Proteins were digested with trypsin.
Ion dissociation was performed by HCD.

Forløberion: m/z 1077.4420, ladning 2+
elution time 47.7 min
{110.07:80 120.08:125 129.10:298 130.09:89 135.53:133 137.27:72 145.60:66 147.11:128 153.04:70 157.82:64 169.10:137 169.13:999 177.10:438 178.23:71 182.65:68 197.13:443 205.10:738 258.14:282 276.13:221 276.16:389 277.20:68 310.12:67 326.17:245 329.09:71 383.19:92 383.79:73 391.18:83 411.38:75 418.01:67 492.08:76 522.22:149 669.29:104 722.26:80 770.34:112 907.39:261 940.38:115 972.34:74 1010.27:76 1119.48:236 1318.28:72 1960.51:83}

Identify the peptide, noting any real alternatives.
GFAPVEGC(cam)GC(cam)PDHTFMDEK
Confidence: 0.99

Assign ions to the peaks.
{"169.13": "PV-28 internal", "205.10": "b2", "197.13": "PV internal", "177.10": "a2", "276.16": "y2", "129.10": "y1-18", "258.14": "y2-18", "907.39": "y7", "326.17": "PVE internal", "1119.48": "y9", "276.13": "b3", "522.22": "y4", "169.10": "AP internal", "147.11": "y1", "120.08": "immonium F", "770.34": "y6", "669.29": "y5", "383.19": "PVEG internal", "130.09": "y1-17", "391.18": "y3", "110.07": "immonium H"}

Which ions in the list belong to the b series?
b2 and b3.

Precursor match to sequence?
The calculated value is m/z 1077.4399, and the resulting error is +1.9 ppm.

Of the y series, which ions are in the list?
y1, y2, y3, y4, y5, y6, y7 and y9.